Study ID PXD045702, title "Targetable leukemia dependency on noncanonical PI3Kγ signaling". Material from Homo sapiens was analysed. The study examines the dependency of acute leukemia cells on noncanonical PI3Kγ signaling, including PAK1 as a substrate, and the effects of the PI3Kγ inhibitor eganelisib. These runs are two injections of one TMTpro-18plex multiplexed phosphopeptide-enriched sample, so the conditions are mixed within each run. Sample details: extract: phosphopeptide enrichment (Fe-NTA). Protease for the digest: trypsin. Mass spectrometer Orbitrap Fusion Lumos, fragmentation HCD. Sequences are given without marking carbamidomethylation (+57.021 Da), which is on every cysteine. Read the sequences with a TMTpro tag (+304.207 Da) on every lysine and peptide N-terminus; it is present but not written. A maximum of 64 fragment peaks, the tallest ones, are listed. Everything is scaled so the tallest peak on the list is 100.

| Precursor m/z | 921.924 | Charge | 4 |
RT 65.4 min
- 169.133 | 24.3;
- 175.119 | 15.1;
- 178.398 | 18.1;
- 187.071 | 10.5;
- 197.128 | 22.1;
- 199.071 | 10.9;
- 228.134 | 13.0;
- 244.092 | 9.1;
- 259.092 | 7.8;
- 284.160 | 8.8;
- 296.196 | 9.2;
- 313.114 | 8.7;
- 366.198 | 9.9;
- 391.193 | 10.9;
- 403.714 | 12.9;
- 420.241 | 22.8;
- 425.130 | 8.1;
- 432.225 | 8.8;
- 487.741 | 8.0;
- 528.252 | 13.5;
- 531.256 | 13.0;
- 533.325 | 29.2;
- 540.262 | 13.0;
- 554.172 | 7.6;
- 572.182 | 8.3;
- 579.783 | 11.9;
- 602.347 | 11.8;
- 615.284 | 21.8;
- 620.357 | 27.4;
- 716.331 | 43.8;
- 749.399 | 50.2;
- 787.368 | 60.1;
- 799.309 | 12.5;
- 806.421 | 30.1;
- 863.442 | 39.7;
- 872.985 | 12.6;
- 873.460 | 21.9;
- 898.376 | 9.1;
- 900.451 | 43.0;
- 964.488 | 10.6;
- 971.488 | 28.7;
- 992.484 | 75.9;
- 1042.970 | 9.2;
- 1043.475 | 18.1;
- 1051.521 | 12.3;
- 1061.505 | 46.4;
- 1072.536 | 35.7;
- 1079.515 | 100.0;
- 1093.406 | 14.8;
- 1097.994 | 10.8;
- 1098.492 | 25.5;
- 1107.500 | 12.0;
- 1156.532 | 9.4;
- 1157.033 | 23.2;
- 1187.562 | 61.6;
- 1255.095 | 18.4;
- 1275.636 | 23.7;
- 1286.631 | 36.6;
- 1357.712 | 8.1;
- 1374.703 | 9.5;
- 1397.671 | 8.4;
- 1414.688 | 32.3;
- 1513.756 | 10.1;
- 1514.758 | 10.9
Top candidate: DISEGGESPVVQS[Phospho]DEEEVQVDTALATSHTDR (confidence 0.99)
Mods: phosphorylation on S13
Chemical formula: C142[13C]7H240N39[15N]2O65P
Calculated mass: 3683.6648 Da
Bonds covered: 23 of 30
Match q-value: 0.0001
Source protein: Dysbindin (DTNBP1, Q96EV8)
Species: Homo sapiens
Measured neutral mass: 3683.667 Da
Order not fixed by the main ion series: P9-V10, Q12-E17, T29-D30
Annotation: 1079.515 [b(8)] | 992.484 [b(7)] | 1187.562 [y(11)] | 787.368 [y(7)] | 749.399 [b(4)] | 1061.505 [b(8)-H2O] | 716.331 [y(6)] | 900.451 [y(8)] | 863.442 [b(6)] | 1286.631 [y(12)] | 1072.536 [y(10)] | 1414.688 [y(13)] | 806.421 [b(5)] | 533.325 [b(2)] | 971.488 [y(9)] | 620.357 [b(3)] | 169.133 [int(PV-CO)] | 1275.636 [b(10)] | 1157.033 [y(21)-H3PO4++ iso1] | 420.241 [b(1)] | 197.128 [int(PV)] | 615.284 [y(5)] | 1043.475 [y(19)-H3PO4++ iso1] | 175.119 [y(1)] | 528.252 [y(4)] | 228.134 [int(VQ)] | 1051.521 [a(8)] | 602.347 [b(3)-H2O] | 1514.758 [y(14) iso1] | 391.193 [y(3)] | 964.488 [a(7)] | 187.071 [int(EG)] | 1513.756 [y(14)] | 1374.703 [b(11)] | 1156.532 [y(21)-H3PO4++] | 1042.970 [y(19)-H3PO4++] | 296.196 [int(PVV)] | 244.092 [int(EGG)] | 284.160 [int(SPV)] | 1397.671 [y(13)-NH3] | 259.092 [int(EE)]